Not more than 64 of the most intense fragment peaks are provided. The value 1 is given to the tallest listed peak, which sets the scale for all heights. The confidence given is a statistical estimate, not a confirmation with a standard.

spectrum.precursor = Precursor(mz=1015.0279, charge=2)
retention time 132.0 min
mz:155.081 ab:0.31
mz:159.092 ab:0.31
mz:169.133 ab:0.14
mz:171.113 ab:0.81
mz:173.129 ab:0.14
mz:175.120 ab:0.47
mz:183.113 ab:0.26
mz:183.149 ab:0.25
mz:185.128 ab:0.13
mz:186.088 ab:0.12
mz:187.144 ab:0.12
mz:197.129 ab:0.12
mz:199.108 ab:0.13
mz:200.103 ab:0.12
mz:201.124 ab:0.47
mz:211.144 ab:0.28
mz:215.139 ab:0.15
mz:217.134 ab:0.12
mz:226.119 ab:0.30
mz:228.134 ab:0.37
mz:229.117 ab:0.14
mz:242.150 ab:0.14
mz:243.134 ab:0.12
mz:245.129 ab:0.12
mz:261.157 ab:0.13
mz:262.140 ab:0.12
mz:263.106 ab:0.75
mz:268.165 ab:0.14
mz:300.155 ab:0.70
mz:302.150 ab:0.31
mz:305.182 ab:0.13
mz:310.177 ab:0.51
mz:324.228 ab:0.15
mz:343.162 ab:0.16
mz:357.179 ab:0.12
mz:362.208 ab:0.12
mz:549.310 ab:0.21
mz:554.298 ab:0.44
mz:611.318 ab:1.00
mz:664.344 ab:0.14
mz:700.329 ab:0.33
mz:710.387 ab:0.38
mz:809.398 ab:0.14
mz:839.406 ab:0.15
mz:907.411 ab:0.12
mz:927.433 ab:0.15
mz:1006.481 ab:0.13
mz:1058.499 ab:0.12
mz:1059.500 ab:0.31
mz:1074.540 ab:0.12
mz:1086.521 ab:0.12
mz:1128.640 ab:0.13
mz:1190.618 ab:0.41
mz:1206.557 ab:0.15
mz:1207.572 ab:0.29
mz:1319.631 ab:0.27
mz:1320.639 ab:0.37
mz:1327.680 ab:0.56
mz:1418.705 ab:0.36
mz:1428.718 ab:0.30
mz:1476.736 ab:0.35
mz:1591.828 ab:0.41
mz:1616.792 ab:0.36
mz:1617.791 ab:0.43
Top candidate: GLEIGMTHGYFLVGPFYK [very strong]
Molecular formula: C98H141N21O24S
Intensity explained: 46%
Bond coverage: 12 of 17
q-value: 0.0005
Neutral mass: 2028.041 Da
Order taken from the database: G1-L2, G5-M6, G9-Y10, P15-F16, Y17-K18
Peak labels:
611.318: y5
171.113: b2
300.155: b3
1327.680: y11
310.177: y2
554.298: y4
1617.791: y14 13C
1190.618: y10
710.387: y6
1320.639: b12 13C
1418.705: b13
1616.792: y14
1059.500: b10
302.150: int. IGM
1428.718: y12
1319.631: b12
839.406: b8
1206.557: b11
664.344: y11 2+

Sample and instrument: Proteins were proteolysed with trypsin. These spectra were measured on Q Exactive.